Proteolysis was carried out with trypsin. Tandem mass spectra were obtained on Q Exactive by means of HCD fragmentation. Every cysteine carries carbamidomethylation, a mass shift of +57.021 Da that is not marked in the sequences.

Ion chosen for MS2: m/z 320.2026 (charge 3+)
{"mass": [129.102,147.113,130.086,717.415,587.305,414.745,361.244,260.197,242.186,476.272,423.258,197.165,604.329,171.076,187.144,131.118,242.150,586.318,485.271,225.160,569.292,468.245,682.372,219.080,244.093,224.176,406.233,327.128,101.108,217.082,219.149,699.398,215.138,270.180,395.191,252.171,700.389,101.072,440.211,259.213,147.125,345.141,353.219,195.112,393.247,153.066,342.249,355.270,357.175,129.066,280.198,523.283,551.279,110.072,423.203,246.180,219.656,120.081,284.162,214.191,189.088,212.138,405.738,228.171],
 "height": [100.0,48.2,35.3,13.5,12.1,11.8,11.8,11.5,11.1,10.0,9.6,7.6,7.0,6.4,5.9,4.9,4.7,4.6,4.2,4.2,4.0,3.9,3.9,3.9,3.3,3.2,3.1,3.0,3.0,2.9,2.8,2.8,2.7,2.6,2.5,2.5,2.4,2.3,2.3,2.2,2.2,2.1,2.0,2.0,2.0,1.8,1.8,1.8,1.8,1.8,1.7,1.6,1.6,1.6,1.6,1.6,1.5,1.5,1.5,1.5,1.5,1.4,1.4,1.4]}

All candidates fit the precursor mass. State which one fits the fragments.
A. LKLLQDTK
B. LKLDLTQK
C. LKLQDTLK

Answer: C, LKLQDTLK.

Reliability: very high
Peak identities: imm(Q) = 101.072, imm(K) = 101.108, y1-H2O = 129.102, y1-NH3 = 130.086, y1 = 147.113, int TL-CO = 187.144, int DT-CO = 189.088, a2 = 214.191, int TL = 215.138, int DT = 217.082, b2-H2O = 224.176, b2-NH3 = 225.160, int LQ = 242.150, b2 = 242.186, int QD = 244.093, y2 = 260.197, int QDT-H2O = 327.128, int QDT = 345.141, b3 = 355.270, int LQD = 357.175, y3 = 361.244, y7-NH3^2+ = 414.745, y7^2+ = 423.258, y4 = 476.272, int KLQD = 485.271, y5-H2O = 586.318, y5-NH3 = 587.305, y5 = 604.329, b6-NH3 = 682.372, b6 = 699.398, y6-NH3 = 700.389, y6 = 717.415